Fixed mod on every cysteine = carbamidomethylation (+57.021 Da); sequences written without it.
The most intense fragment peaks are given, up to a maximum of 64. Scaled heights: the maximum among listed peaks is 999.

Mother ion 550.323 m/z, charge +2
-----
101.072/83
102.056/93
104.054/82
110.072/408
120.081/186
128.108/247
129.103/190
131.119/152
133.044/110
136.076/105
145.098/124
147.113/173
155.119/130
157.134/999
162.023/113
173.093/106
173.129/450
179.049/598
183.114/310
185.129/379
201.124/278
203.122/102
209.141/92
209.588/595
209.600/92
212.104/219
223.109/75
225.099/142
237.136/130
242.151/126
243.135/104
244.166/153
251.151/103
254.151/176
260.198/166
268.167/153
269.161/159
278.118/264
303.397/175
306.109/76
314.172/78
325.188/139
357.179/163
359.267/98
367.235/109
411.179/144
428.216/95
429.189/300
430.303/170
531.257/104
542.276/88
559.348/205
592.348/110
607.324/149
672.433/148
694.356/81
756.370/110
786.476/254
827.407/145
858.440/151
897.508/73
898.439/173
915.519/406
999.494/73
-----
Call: ALENLEAVLK
How sure: 0.99
Mods: none; Formula: C49H86N12O16; Monoisotopic mass: 1098.6285 Da; Cleavages seen: 8 of 9; Neutral mass: 1098.631 Da; Order not shown by the fragments: A1-L2
Interpreted peaks: 102.056 immonium E | 129.103 y1-H2O | 147.113 y1 | 157.134 a2 | 185.129 b2 | 260.198 y2 | 314.172 b3 | 357.179 LEN internal | 359.267 y3 | 428.216 b4 | 430.303 y4 | 559.348 y5 | 672.433 y6 | 786.476 y7 | 897.508 y8-H2O | 915.519 y8

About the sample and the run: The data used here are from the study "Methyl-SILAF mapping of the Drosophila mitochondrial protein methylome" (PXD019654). The sample originates from Drosophila melanogaster. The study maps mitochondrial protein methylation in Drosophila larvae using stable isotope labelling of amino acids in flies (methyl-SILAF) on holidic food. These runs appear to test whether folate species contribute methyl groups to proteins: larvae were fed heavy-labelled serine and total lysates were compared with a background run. Protease for the digest: trypsin. Fragmented using HCD.